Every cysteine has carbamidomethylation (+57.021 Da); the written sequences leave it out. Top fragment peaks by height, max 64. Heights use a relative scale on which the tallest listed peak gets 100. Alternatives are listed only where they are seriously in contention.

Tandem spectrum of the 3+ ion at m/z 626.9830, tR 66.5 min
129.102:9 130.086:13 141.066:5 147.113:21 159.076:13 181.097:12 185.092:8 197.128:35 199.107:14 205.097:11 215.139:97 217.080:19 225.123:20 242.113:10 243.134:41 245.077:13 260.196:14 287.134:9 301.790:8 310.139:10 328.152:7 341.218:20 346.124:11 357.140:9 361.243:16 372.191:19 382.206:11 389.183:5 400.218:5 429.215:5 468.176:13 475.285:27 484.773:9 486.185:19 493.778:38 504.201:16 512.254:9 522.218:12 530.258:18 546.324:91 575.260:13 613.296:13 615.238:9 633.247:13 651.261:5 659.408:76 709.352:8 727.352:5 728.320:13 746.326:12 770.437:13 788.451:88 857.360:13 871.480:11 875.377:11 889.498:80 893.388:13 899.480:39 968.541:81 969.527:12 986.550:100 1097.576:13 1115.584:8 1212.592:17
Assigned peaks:
mz,ion
147.113,y1 +K
260.196,y2 +I
361.243,y3 +T
475.285,y4 +N
546.324,y5 +A
659.408,y6 +L
788.451,y7 +E
889.498,y8 +T
986.550,y9 +P
493.778,y9 2+
1115.584,y10 +E
243.134,b2 +EL
893.388,b8
129.102,y1-H2O
130.086,y1-NH3
770.437,y7-H2O
871.480,y8-H2O
968.541,y9-H2O
969.527,y9-NH3
484.773,y9-H2O 2+
1097.576,y10-H2O
225.123,b2-H2O
372.191,b3-H2O
429.215,b4-H2O
530.258,b5-H2O
875.377,b8-H2O
215.139,a2
141.066,internal GT-H2O
159.076,internal GT
181.097,internal PT-H2O
199.107,internal PT
205.097,internal FG
217.080,internal TD
245.077,internal DE
287.134,internal ANT
310.139,internal EPT-H2O
328.152,internal EPT
346.124,internal TDE
400.218,internal LANT
Ranked matches:
1. ELFGTTDEPTELANTIK: 0.99
Mods: none
Molecular formula: C82H131N19O31
Mass error: +0.7 ppm
Backbone bonds with an ion: 11 of 16
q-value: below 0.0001
Measured neutral mass: 1877.927 Da

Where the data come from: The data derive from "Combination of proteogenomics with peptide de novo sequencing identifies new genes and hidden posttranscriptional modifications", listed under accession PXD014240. The biological material was derived from Sordaria macrospora. Digest: trypsin.